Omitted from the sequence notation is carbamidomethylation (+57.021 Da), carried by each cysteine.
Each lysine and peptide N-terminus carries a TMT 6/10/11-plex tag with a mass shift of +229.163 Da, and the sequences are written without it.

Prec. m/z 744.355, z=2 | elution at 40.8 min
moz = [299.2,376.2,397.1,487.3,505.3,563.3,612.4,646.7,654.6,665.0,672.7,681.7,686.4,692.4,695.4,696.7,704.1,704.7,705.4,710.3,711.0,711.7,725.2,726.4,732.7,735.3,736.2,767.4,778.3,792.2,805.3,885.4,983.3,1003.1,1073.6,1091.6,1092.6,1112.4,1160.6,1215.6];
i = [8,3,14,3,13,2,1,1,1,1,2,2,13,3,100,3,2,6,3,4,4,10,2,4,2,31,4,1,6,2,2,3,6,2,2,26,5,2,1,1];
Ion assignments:
m/z 376.2: y1
m/z 505.3: y2
m/z 778.3: y5
m/z 1091.6: y8
m/z 397.1: b1
m/z 710.3: b4
m/z 983.3: b7
m/z 1112.4: b8
m/z 487.3: y2-H2O
m/z 563.3: b3-H2O
m/z 612.4: b4-H3PO4
m/z 692.4: b4-H2O
m/z 885.4: b7-H3PO4
m/z 695.4: prec-H3PO4 2+
m/z 735.3: prec-H2O 2+
m/z 1092.6: y8 13C
Call: S[+79.9663]PSEGTDEK (prob. 99%)
PTMs: phosphorylation on S1; Chemical formula: C53[13C]8H101N12[15N]2O26P; Explained intensity: 73%; Backbone bonds with an ion: 4 of 8; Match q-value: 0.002; Measured neutral mass: 1486.695 Da

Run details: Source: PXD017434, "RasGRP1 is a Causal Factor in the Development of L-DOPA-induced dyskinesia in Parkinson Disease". The specimen is from Mus musculus. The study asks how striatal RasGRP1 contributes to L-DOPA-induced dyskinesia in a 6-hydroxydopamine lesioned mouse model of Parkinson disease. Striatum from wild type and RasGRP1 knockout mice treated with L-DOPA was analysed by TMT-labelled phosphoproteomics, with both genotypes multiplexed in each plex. Proteins were digested with trypsin. Which instrument and fragmentation? Orbitrap Fusion and CID. Fragment m/z values are accurate only to about 0.5.